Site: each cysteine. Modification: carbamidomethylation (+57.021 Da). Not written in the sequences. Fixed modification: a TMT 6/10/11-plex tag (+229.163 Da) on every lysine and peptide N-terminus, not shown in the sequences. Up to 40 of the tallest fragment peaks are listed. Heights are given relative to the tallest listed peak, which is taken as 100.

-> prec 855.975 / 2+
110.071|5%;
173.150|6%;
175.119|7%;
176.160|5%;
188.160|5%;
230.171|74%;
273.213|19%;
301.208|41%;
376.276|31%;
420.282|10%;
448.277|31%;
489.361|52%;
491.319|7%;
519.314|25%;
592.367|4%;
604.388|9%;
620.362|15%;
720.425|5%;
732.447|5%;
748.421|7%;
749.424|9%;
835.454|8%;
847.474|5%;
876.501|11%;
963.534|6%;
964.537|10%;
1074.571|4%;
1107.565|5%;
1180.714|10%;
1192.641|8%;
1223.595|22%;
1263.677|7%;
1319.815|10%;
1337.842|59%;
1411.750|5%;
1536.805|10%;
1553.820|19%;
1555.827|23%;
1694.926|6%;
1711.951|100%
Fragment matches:
tag ion: 230.17
a1: 273.21
b1: 301.21
y1: 376.28
a2: 420.28
b2: 448.28
y2: 489.36
a3: 491.32
b3: 519.31
a4: 592.37
y3: 604.39
b4: 620.36
a5: 720.43
y4: 732.45
b5: 748.42
b6: 835.45
y6: 876.50
y7: 963.53
y8-NH3: 1074.57
b9: 1107.57
y9: 1192.64
y10: 1263.68
Assignment: AFATQSGSQDLK (confidence 0.99)
Modifications: only the fixed ones
Formula: C69[13C]8H125N17[15N]2O24
Monoisotopic mass: 1709.9354 Da
Matched intensity: 55%
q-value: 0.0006

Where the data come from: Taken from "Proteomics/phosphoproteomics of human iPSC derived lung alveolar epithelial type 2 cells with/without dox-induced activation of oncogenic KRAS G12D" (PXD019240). Organism(s): Homo sapiens. Experimental condition: strain: iPSC line with NKX2-1 GFP and SFTPC tdTomato reporters; material: iPSC-derived alveolar epithelial type 2 cells; genotype: doxycycline-inducible KRAS G12D in AAVS1; extract: whole proteome; tmt mix: doxycycline vs vehicle. The enzyme used for digestion was trypsin. Spectra were acquired on Q Exactive HF-X. Fragments with a clear isotope pattern were recalculated as singly charged ions.